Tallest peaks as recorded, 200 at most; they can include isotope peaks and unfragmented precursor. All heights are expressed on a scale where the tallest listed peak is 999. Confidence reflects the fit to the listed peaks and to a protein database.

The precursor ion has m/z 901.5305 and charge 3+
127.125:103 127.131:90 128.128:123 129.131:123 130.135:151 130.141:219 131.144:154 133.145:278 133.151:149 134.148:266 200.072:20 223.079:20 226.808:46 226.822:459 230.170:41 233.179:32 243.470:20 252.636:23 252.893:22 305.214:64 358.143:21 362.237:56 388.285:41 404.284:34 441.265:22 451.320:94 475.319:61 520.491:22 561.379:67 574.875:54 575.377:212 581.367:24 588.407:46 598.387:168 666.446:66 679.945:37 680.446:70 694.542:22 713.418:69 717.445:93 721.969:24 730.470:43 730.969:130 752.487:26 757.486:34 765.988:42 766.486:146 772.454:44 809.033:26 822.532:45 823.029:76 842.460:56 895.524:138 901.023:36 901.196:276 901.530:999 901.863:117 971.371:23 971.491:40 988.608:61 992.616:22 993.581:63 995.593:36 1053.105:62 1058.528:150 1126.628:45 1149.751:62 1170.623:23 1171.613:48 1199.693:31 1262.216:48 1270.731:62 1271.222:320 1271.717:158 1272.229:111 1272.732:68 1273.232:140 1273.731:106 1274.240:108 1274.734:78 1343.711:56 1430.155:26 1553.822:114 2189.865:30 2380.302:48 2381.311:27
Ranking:
  (+304.21)-GLLEK(+304.21)PLTALSEEDFK(+304.21) (confidence 0.99)
Modified residues: a TMTpro tag on the N-terminus, a TMTpro tag on K5 and a TMTpro tag on K16
Share of listed intensity explained: 62%
Bonds covered: 14 of 15
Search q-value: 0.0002
From protein: Type 2 DNA topoisomerase 6 subunit B (top6B, Q6MJB6)
Location: 282-297
Observed mass: 2701.570 Da
Residues whose order the peaks leave open: P6-L7
What each peak is:
127.125	reporter
127.131	reporter
128.128	reporter
129.131	reporter
130.135	reporter
130.141	reporter
131.144	reporter
133.145	reporter
133.151	reporter
134.148	reporter
305.214	intact tag
362.237	b1
451.320	y1
475.319	b2
575.377	b5(2+)
581.367	y2-NH3
588.407	b3
598.387	y2
680.446	b7(2+)
713.418	y3
717.445	b4
721.969	b8-H2O(2+)
730.969	b8(2+)
757.486	b9-H2O(2+)
766.486	b9(2+)
823.029	b10(2+)
842.460	y4
895.524	prec-H2O(3+)
901.530	prec(3+)
901.863	prec(3+) M+1
971.491	y5
993.581	y12(2+)
995.593	b13(2+)
1053.105	b14(2+)
1058.528	y6
1126.628	b15(2+)
1149.751	b5
1171.613	y7
1343.711	y9
1553.822	y11

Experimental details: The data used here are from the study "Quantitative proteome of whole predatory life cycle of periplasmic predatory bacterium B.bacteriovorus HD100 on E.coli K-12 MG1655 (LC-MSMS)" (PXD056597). Species of origin: Bdellovibrio bacteriovorus HD100. Recorded for this sample: strain: HD100 and K-12 MG1655; material: cell pellet; genotype: wild type; medium: Ca/HEPES buffer. Protease: trypsin. Measurements were performed with Orbitrap Fusion Lumos as the instrument.